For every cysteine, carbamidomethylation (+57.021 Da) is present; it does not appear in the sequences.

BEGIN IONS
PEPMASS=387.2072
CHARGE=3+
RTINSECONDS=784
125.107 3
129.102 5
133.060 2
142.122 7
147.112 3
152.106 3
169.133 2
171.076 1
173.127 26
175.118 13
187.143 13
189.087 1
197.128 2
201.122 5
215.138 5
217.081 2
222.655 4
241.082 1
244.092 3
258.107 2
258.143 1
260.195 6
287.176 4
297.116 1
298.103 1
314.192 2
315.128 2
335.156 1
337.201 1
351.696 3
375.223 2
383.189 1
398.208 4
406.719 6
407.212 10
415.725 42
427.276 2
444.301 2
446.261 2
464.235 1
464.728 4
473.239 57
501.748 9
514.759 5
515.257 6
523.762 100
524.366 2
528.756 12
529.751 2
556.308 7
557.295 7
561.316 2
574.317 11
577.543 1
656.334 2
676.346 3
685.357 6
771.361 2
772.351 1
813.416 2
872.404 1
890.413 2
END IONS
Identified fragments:
y1 +R: 175.118
y3 +LR: 444.301
y3++: 222.655
y4++ +E: 287.176
y5++ +E: 351.696
y6++ +Q: 415.725
y7++ +D: 473.239
y8++ +T: 523.762
b2 +LT: 215.138
y2-NH3: 314.192
y3-NH3: 427.276
y5-NH3: 685.357
y6-NH3: 813.416
y6-H2O++: 406.719
y6-NH3++: 407.212
y7-H2O++: 464.235
y7-NH3++: 464.728
y8-H2O++: 514.759
b2-H2O: 197.128
a2: 187.143
int(TD-CO): 189.087
int(TD): 217.081
int(DQ): 244.092
int(QE): 258.107
y8-H2O++ 13C: 515.257
Assignment: LTDQEELRR (near certain)
Monoisotopic mass: 1158.5993 Da
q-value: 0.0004
Stretches of unproven order: L7-R8

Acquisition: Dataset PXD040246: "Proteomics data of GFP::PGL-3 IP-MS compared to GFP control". The sample comes from Caenorhabditis elegans. Sample conditions: material: embryos; treatment: heat stress (26 °C); extract: GFP-Trap immunoprecipitation. Cleaved with trypsin. Instrument: Orbitrap Exploris 480 (fragmentation by HCD).